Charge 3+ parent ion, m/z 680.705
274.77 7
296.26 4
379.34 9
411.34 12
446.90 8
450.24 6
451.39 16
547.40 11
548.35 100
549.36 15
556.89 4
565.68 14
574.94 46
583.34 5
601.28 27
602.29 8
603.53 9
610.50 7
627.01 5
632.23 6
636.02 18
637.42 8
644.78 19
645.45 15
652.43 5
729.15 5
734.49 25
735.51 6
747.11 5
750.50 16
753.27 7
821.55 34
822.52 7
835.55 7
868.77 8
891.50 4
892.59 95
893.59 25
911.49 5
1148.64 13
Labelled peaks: y2 2+ at 274.77; b6 2+ at 411.34; b7 2+ at 446.90; y1 at 451.39; y2 at 548.35; y2 iso1 at 549.36; y8 2+ at 574.94; y9-H2O 2+ at 601.28; b10 2+ at 603.53; y9 2+ at 610.50; b4 at 637.42; y12-H2O 2+ at 729.15; y4 at 734.49; y4 iso1 at 735.51; b13 2+ at 747.11; b5 at 750.50; b6 at 821.55; b6 iso1 at 822.52; y5 at 835.55; b7 at 892.59; b7 iso1 at 893.59; y8 at 1148.64
What it could be:
1. [iTRAQ8plex]-SSSALAAPDTTADPK[iTRAQ8plex] | 0.99
Formula: C73[13C]14H146N22[15N]2O31 | Backbone bonds with an ion: 8 of 14 | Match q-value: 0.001 | Neutral mass: 2039.093 Da | Residues whose order the peaks leave open: S1-A4, P8-T10, A12-D13

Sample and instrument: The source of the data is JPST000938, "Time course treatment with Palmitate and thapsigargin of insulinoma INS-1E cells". Taxon: Rattus rattus. The proteins underwent trypsin digestion. Instrument used: LTQ Orbitrap Velos. Fragmentation used: CID. Low-resolution MS/MS; allow 0.5 m/z on fragment masses.